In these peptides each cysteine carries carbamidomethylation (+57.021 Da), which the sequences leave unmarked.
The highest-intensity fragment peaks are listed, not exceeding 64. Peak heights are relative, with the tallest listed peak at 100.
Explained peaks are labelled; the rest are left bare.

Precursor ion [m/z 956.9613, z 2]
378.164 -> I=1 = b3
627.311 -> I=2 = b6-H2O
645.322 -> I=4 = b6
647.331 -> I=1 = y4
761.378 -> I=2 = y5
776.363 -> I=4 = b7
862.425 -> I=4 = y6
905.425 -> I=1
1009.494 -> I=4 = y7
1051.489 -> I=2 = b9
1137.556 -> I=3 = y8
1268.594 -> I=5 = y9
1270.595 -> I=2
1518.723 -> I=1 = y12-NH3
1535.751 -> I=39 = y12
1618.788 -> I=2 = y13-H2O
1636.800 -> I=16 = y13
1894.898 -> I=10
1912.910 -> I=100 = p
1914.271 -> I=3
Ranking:
1) FETPGIMQFTNEEK(hib)R	90%
PTMs: hydroxyisobutyrylation on K14 | Chemical formula: C84H129N21O28S | Calculated mass: 1911.9037 Da | Share of listed intensity explained: 92% | Bond coverage: 8 of 14 | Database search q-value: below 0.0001 | Protein match: 2-oxoglutarate dehydrogenase complex component E1 (Ogdh, Q60597) | Protein positions: 238-252 | Protein's organism: Mus musculus | Observed mass: 1911.908 Da

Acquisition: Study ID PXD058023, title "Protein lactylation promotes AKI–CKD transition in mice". The sample was sourced from Mus musculus. Digestion protease: trypsin. MS used: timsTOF Pro. Fragments with a clear isotope pattern were recalculated as singly charged ions.